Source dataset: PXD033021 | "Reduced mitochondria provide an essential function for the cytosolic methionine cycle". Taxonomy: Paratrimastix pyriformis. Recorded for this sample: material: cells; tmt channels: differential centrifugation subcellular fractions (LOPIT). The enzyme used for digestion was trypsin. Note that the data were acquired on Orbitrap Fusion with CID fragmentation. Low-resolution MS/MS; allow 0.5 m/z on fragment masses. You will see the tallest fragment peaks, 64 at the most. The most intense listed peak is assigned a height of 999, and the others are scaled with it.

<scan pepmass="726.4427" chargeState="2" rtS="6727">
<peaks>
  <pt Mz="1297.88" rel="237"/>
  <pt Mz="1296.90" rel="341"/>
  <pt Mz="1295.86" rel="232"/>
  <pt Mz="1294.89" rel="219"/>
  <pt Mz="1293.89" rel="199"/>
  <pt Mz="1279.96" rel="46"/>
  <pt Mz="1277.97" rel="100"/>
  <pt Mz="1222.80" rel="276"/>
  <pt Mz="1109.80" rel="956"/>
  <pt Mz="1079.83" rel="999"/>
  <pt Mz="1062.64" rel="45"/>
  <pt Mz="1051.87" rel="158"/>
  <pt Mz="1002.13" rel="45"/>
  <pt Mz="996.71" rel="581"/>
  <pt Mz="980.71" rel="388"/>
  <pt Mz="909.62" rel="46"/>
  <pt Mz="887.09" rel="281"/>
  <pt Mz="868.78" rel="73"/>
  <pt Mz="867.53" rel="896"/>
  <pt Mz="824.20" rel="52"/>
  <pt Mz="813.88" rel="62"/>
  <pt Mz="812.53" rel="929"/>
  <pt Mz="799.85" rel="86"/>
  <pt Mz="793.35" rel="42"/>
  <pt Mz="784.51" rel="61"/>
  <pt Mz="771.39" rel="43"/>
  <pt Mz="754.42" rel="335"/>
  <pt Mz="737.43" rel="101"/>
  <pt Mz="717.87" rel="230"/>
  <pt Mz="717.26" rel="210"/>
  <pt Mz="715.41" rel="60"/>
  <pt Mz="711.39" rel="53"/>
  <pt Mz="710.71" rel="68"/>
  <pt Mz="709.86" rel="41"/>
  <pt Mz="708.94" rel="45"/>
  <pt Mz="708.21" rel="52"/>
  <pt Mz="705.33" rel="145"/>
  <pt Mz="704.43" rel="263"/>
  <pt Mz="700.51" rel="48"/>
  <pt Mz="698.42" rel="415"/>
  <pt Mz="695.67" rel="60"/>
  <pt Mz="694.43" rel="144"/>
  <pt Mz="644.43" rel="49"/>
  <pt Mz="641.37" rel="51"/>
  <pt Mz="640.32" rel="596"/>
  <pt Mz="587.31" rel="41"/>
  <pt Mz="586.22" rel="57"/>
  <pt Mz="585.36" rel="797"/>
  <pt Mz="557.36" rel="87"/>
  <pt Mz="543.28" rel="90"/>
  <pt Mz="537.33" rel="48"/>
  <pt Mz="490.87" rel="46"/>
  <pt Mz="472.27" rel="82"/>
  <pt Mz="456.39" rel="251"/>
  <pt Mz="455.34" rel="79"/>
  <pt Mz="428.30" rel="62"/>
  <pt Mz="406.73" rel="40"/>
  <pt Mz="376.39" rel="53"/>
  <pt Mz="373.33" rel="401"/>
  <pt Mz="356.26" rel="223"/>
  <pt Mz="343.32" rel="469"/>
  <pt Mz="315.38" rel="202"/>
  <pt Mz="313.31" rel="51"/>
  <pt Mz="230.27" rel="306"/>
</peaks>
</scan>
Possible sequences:
#1 (+229.16)-LLELNPAVPTR [0.99]
Bonds covered: 9 of 10 | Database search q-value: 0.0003 | Protein match: Phospholipase A-2-activating protein (PAPYR_5636, A0ABQ8UKC3) | Position in protein: 580-590 | Protein's organism: Paratrimastix pyriformis
Annotation: 373.33 is y3; 472.27 is y4; 543.28 is y5; 640.32 is y6; 754.42 is y7; 867.53 is y8; 996.71 is y9; 1109.80 is y10; 343.32 is b1; 456.39 is b2; 585.36 is b3; 698.42 is b4; 812.53 is b5; 909.62 is b6; 980.71 is b7; 1079.83 is b8; 1277.97 is b10; 356.26 is y3-NH3; 455.34 is y4-NH3; 737.43 is y7-NH3; 1062.64 is b8-NH3; 315.38 is a1; 428.30 is a2; 557.36 is a3; 784.51 is a5; 717.26 is precursor-H2O^2; 586.22 is b3+i; 641.37 is y6+i